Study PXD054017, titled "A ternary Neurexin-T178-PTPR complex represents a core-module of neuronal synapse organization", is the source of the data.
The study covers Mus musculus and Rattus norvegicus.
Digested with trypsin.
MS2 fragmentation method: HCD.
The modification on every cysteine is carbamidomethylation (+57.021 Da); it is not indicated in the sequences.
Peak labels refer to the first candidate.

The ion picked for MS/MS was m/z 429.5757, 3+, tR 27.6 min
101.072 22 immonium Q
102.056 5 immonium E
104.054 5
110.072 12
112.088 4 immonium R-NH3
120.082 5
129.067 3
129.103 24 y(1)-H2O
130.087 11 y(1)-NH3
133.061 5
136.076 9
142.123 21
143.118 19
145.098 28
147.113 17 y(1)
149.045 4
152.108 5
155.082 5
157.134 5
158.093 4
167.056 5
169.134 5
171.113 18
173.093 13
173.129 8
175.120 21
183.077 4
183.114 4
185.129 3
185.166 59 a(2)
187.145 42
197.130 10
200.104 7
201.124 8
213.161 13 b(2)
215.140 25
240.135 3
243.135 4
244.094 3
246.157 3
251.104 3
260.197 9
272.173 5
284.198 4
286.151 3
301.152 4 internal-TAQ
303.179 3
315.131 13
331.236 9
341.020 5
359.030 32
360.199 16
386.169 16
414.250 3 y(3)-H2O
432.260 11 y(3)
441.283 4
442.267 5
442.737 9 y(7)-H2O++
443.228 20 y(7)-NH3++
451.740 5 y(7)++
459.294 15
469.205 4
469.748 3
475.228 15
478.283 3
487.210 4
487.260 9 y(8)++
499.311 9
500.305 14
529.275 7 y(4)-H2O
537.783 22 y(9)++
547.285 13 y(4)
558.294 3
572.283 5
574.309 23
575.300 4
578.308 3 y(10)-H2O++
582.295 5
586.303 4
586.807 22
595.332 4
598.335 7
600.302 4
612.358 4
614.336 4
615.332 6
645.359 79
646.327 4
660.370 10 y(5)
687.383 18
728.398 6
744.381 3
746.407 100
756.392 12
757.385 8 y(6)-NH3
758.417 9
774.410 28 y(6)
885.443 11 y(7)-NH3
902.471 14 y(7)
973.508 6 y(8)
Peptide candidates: {"LVTAQNLDREK": "99%"}
PTMs: none | Error: +4.9 ppm | Bonds covered: 8 of 10 | Neutral mass: 1285.705 Da